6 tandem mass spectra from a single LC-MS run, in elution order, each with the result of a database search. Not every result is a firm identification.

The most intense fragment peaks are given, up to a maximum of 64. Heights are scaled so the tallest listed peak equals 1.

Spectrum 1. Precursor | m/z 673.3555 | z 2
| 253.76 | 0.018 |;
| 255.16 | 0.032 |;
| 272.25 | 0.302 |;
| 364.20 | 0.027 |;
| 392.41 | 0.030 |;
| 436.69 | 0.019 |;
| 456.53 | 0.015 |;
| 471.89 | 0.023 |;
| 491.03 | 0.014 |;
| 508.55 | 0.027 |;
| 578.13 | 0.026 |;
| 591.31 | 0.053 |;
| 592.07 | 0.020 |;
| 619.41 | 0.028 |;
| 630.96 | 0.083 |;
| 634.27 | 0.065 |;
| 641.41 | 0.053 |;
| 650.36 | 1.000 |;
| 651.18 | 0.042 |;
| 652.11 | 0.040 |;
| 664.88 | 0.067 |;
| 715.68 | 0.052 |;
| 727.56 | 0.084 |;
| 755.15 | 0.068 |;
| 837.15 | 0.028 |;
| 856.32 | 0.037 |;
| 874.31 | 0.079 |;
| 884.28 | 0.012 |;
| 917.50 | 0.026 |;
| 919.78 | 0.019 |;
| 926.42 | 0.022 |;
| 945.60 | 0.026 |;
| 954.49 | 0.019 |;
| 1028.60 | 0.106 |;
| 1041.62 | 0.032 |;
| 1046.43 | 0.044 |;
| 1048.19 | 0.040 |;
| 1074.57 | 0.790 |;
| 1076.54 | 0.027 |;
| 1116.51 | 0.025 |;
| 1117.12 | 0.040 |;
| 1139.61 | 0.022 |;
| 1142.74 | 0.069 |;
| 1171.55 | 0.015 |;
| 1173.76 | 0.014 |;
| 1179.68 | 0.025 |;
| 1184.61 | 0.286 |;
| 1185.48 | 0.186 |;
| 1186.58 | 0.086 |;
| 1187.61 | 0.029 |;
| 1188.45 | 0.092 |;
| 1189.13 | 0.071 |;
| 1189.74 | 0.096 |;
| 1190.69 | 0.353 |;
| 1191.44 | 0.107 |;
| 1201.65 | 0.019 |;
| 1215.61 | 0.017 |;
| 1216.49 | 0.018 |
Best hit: unidentified

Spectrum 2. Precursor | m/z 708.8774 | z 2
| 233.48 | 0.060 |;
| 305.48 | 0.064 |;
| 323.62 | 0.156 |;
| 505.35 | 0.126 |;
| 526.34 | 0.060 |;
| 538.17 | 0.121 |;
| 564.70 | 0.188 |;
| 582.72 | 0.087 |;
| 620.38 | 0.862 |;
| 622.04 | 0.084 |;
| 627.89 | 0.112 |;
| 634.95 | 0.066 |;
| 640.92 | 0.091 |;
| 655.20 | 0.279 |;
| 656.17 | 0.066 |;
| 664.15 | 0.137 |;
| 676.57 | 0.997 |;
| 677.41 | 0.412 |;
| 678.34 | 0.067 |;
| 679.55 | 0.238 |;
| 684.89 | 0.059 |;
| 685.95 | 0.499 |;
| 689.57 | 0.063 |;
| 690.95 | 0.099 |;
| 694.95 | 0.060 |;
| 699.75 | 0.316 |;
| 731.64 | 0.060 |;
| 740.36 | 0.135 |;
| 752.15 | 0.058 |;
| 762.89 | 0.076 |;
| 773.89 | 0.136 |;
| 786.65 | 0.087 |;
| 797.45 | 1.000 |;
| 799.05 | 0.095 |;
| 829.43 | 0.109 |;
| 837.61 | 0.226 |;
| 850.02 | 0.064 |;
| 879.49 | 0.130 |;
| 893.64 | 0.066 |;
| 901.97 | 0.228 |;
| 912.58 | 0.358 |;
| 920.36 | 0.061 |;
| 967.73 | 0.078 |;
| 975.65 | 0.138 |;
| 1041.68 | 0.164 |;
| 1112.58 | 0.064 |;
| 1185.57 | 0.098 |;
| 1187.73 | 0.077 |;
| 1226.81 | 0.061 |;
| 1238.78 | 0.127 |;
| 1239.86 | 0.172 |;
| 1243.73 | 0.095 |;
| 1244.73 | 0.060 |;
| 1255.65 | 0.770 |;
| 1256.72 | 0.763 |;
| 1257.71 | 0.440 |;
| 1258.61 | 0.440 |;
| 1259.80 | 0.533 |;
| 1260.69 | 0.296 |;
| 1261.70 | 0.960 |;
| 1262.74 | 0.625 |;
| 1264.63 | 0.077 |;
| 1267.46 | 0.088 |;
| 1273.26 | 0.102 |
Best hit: [TMTpro]-AEDGS[Formyl]SSK[TMTpro] [0.50]; [TMTpro]-AEDGSS[Formyl]SK[TMTpro] [0.40]
The fragments leave the site open.
Labelled peaks, taking the likeliest candidate:
505.35 → b2+
620.38 → b3+
699.75 → precursor-H2O++
740.36 → y4+
797.45 → y5+
879.49 → b6+
912.58 → y6+
1041.68 → y7+

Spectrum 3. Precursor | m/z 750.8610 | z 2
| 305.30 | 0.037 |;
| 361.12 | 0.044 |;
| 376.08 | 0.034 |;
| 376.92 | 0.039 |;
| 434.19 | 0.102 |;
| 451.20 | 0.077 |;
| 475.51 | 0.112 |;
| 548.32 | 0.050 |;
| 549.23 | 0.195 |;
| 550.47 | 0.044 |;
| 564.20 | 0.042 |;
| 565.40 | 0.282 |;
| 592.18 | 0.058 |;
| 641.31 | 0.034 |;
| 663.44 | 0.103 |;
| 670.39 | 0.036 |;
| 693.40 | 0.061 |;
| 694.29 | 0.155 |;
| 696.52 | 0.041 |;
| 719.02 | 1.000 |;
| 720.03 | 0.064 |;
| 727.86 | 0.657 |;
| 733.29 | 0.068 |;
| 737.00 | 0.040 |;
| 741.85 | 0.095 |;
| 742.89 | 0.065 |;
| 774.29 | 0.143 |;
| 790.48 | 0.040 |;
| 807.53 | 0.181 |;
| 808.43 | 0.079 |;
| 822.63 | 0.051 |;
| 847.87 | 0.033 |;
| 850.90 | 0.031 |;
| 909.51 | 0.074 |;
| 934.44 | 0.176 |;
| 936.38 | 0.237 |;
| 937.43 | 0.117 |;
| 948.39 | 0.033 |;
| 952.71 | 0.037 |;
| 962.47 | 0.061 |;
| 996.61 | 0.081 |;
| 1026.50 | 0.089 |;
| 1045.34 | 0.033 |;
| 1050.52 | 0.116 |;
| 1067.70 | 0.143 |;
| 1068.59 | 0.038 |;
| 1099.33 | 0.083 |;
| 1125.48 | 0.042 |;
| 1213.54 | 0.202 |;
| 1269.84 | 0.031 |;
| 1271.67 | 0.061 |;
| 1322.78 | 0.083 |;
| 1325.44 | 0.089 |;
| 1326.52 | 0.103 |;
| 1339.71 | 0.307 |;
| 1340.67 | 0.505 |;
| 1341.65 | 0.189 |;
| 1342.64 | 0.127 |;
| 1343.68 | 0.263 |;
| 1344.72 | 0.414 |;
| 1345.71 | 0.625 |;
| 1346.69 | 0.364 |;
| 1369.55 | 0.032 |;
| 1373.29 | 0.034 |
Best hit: [TMTpro]-EDT[Formyl]EEYNLR [0.85]; anything else [0.15]
Labelled peaks:
434.19 → b1+
548.32 → y4-NH3+
549.23 → b2+
565.40 → y4+
694.29 → y5+
741.85 → precursor-H2O++
934.44 → y7-H2O+
936.38 → b5+
937.43 → b5+ 13C
1099.33 → b6+
1213.54 → b7+
1326.52 → b8+

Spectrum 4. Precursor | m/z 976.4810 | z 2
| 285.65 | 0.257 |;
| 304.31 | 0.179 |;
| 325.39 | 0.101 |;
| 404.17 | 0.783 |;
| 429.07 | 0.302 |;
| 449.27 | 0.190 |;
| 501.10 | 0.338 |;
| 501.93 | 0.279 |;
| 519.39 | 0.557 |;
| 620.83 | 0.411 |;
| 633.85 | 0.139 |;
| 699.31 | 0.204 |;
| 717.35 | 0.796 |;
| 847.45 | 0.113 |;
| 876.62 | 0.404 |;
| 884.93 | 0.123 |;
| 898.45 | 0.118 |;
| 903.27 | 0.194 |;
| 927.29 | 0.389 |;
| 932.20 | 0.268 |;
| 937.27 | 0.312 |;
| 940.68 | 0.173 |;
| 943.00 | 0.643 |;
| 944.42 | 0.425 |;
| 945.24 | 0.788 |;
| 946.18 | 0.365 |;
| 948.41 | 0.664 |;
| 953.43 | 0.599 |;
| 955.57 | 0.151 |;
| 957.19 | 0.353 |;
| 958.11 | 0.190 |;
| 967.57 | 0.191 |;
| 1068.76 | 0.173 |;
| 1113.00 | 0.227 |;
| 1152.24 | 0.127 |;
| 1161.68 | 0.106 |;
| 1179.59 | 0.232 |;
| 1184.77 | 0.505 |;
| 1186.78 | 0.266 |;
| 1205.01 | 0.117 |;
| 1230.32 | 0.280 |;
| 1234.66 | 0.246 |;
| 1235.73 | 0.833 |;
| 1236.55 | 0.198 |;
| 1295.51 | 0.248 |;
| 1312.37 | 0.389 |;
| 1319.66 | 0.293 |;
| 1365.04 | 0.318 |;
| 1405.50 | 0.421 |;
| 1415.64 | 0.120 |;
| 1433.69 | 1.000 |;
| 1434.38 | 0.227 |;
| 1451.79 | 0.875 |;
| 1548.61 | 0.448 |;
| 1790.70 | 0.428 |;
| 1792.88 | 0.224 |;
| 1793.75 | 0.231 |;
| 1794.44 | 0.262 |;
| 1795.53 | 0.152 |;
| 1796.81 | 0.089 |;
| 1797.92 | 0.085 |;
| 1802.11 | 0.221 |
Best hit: [TMTpro]-VDNS[Formyl]SLTGESEPQTR [0.60]; [TMTpro]-VDNSS[Formyl]LTGESEPQTR [0.25]
The fragments leave the site open.
Labelled peaks, taking the likeliest candidate:
404.17 → y3+ or b1+
501.10 → y4+
519.39 → b2+
699.31 → y6-H2O+
717.35 → y6+
903.27 → y8+
948.41 → b6+
967.57 → precursor-H2O++
1235.73 → b9+
1236.55 → b9+ 13C
1319.66 → y12+
1415.64 → y13-H2O+
1433.69 → y13+
1451.79 → b11+
1548.61 → y14+

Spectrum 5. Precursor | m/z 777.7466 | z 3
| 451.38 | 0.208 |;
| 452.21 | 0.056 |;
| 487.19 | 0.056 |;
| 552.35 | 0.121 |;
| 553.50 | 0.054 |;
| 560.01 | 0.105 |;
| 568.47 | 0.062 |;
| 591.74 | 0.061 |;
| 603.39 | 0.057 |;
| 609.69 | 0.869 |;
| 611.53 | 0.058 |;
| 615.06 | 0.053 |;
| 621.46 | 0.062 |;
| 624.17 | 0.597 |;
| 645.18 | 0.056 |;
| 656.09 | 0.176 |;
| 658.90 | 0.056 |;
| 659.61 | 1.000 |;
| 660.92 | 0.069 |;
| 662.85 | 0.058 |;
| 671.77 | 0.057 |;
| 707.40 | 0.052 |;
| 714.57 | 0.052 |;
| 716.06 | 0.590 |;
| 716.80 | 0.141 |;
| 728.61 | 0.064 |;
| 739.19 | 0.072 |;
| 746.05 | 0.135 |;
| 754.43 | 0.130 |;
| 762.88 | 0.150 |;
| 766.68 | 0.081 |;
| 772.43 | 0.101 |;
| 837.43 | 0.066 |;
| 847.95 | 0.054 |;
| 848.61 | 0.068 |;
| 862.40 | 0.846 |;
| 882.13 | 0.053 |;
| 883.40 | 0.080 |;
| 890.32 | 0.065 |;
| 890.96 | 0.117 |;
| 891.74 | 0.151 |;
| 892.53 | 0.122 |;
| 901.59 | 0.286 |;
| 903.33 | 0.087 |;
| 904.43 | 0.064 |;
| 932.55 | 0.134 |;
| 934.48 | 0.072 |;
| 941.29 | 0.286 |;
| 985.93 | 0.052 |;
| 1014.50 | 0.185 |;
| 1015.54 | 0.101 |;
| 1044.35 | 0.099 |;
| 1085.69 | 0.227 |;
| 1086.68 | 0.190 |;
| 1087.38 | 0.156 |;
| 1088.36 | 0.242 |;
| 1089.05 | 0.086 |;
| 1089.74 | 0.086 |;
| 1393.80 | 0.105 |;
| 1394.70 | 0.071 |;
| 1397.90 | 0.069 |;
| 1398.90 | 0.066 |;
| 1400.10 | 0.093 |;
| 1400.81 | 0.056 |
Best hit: [TMTpro]-QGT[Formyl]FHSQQALEYGTK[TMTpro] [0.80]; anything else [0.20]
Labelled peaks:
451.38 → y1+
452.21 → y1+ 13C
552.35 → y2+
553.50 → y2+ 13C
560.01 → b7++
609.69 → y3+
624.17 → b8++
659.61 → b9++
671.77 → y9++
716.06 → b10++
754.43 → y4-H2O+
766.68 → b4+
772.43 → y4+
862.40 → b12++
901.59 → y5+
903.33 → b5+
904.43 → b5+ 13C
941.29 → b14++ or y14-H2O++
1014.50 → y6+
1015.54 → y6+ 13C
1085.69 → y7+
1086.68 → y7+ 13C

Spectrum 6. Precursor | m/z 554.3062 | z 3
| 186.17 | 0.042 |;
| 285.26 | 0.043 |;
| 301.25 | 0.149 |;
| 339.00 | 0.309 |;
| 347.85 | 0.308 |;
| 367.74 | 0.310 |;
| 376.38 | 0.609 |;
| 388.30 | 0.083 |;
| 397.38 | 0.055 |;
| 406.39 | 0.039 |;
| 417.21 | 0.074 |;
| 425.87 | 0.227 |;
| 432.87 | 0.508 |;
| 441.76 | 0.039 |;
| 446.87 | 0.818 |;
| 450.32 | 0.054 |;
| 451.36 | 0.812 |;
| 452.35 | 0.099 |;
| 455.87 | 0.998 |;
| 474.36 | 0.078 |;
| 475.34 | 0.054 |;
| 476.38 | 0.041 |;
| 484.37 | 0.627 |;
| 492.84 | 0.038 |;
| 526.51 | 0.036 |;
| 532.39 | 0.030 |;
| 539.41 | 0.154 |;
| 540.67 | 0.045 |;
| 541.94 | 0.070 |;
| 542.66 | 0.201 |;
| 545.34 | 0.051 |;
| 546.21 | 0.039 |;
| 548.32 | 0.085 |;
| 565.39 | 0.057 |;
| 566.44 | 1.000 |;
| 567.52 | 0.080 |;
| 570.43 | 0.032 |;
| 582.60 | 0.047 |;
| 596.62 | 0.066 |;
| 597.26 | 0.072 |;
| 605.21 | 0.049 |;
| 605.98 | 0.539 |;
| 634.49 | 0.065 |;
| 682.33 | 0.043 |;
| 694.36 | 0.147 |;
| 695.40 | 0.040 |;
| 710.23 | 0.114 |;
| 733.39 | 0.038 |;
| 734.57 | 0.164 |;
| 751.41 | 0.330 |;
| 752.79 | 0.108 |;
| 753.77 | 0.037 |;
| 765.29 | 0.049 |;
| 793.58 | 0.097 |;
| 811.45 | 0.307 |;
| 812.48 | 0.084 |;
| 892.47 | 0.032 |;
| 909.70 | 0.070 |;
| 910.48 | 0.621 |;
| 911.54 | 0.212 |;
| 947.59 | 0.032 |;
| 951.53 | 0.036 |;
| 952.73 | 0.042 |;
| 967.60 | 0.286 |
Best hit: [TMTpro]-T[Formyl]FETVGQDK[TMTpro] [0.70]; [TMTpro]-TFET[Formyl]VGQDK[TMTpro] [0.15]; anything else [0.15]
The fragments leave the site open.
Labelled peaks, taking the likeliest candidate:
347.85 → y3++
376.38 → y4++
425.87 → y5++
446.87 → b5-H2O++
451.36 → y1+
452.35 → y1+ 13C
455.87 → b5++
484.37 → b6++
539.41 → b7-H2O++
566.44 → y2+
567.52 → y2+ 13C
605.98 → b8++
682.33 → a3+
694.36 → y3+
695.40 → y3+ 13C
733.39 → y4-H2O+
751.41 → y4+
811.45 → b4+
812.48 → b4+ 13C
892.47 → b5-H2O+
910.48 → b5+
911.54 → b5+ 13C
951.53 → y6+
967.60 → b6+

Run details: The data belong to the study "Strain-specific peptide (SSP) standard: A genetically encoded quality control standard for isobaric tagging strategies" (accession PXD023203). Sample origin: Mus musculus. A TMTpro 16-plex reference sample built from liver proteomes of eight genetically divergent mouse strains serves as a standard to measure reporter-ion interference, using peptides carrying strain-specific missense variants. The same mixed standard was injected in triplicate with three acquisition methods (high-resolution MS2, SPS-MS3, real-time-search MS3), each with and without FAIMS ion mobility. Experimental condition: material: liver; mixed channels: liver from 8 mouse strains (129S1/SvImJ, A/J, C57BL/6J, CAST/EiJ, NOD/ShiLtJ, NZO/HlLtJ, PWK/PhJ, WSB/EiJ). Enzyme: trypsin. MS/MS on Orbitrap Eclipse, fragmentation by CID. Expect fragment mass errors of up to 0.5 m/z.